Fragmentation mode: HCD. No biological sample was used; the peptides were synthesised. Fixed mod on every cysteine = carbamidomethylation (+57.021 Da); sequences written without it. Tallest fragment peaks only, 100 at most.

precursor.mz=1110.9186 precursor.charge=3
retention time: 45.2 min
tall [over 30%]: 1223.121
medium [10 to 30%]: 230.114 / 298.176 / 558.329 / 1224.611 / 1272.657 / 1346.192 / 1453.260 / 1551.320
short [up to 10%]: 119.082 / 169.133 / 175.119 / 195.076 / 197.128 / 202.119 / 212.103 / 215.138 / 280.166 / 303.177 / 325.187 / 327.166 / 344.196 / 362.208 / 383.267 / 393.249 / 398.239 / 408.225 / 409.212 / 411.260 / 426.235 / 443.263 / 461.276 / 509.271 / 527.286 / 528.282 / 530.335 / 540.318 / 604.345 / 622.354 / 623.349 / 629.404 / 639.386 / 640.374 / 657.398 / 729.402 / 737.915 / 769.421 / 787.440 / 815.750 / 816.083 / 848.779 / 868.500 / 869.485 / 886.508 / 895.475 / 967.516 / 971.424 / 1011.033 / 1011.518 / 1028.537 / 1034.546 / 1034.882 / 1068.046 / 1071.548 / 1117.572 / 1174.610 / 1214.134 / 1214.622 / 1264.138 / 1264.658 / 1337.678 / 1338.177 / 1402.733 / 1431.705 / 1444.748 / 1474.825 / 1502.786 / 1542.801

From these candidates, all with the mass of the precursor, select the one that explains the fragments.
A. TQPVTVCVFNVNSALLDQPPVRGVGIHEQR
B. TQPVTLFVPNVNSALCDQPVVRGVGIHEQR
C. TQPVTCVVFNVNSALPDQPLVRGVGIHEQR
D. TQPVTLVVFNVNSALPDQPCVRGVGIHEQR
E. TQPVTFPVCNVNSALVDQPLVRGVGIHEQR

Choose B, TQPVTLFVPNVNSALCDQPVVRGVGIHEQR. Compare the matched b and y ions: 11 for A, 24 for B, 11 for C, 13 for D and 11 for E.

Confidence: 99%
Fragment ions: 175.119 [y1], 303.177 [y2], 895.475 [y8], 1474.825 [y13], 737.915 [y13++], 967.516 [y17++], 1011.033 [y18++], 1068.046 [y19++], 1117.572 [y20++], 1174.610 [y21++], 1223.121 [y22++], 1272.657 [y23++], 1346.192 [y24++], 1402.733 [y25++], 1453.260 [y26++], 1502.786 [y27++], 1551.320 [y28++], 230.114 [b2], 327.166 [b3], 426.235 [b4], 527.286 [b5], 640.374 [b6], 787.440 [b7], 886.508 [b8], 1034.546 [y9-NH3], 729.402 [y13-NH3++], 1214.134 [y22-H2O++], 1214.622 [y22-NH3++], 1264.138 [y23-NH3++], 1337.678 [y24-NH3++], 1444.748 [y26-NH3++], 1542.801 [y28-NH3++], 212.103 [b2-H2O], 408.225 [b4-H2O], 409.212 [b4-NH3], 509.271 [b5-H2O], 622.354 [b6-H2O], 623.349 [b6-NH3], 769.421 [b7-H2O], 868.500 [b8-H2O], 869.485 [b8-NH3], 202.119 [a2], 398.239 [a4], 169.133 [int PV-CO], 197.128 [int PV], 215.138 [int TL], 280.166 [int PVT-H2O], 298.176 [int PVT], 325.187 [int QPV], 344.196 [int FVP], 362.208 [int TLF], 411.260 [int PVTL], 461.276 [int VTLF], 558.329 [int PVTLF], 657.398 [int PVTLFV], 1338.177 [y24-NH3++ M+1]